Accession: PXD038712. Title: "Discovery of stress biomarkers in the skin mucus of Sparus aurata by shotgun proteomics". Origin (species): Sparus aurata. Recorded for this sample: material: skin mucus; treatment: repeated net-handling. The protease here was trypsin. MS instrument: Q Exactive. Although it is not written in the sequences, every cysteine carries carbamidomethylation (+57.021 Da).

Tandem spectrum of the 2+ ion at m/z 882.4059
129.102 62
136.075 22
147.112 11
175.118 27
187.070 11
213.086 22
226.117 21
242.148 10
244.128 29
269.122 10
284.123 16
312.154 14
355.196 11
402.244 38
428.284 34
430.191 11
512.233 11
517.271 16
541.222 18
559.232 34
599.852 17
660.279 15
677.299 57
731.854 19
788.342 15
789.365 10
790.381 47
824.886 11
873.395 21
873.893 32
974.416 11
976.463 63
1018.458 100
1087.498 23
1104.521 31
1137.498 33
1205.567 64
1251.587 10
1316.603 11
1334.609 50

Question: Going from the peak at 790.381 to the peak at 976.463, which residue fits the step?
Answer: Taking the difference yields 186.082, in agreement with tryptophan (W), residue mass 186.079.

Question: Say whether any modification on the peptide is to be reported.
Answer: No modification to report.

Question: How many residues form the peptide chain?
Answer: Residues: 14.

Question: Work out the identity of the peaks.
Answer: 175.118 (y1), 402.244 (y3), 517.271 (y4), 677.299 (y5), 790.381 (y6), 976.463 (y7), 1104.521 (y8), 1205.567 (y9), 1334.609 (y10), 731.854 (y11 2+), 789.365 (y12 2+), 824.886 (y13 2+), 187.070 (b2), 430.191 (b4), 559.232 (b5), 660.279 (b6), 788.342 (b7), 974.416 (b8), 1087.498 (b9), 1316.603 (y10-H2O), 541.222 (b5-H2O), 873.395 (prec-H2O 2+), 873.893 (prec-NH3 2+), 244.128 (DK internal)

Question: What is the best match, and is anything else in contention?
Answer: DADKETQWICDQVR (99%)

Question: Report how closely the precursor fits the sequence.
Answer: Expected m/z 882.4045; deviation +1.6 ppm.

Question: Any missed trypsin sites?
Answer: 1; cleavage was missed after K4.

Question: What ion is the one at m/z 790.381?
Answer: That peak, m/z 790.381, is y6: the last 6 residues (ICDQVR), charge 1+.

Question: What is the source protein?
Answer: Cystatin-B (LOC115570103, A0A671W695), residues 19 to 32; it is shared, with other genes numbering 1.